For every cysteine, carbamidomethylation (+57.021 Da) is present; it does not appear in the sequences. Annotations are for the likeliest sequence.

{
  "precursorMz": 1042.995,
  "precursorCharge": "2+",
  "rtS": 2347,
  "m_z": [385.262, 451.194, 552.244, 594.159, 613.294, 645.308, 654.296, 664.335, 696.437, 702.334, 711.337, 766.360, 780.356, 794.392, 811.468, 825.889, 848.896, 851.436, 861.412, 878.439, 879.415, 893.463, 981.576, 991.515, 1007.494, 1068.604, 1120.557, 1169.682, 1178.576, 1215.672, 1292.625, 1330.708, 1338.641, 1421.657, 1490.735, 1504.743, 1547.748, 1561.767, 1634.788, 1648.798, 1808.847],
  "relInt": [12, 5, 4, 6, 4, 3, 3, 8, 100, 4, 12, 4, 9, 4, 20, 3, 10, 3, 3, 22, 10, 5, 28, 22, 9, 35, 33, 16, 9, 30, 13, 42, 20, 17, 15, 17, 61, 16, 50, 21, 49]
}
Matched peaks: no ion series assigned
Putative peptide: unknown
Neutral mass: 2083.975 Da

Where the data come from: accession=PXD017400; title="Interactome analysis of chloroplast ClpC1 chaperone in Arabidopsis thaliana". The specimen is from Arabidopsis thaliana. Sample conditions: material: rosette leaf, StrepTactin affinity eluate. For digestion, trypsin was used. The data come from Q Exactive.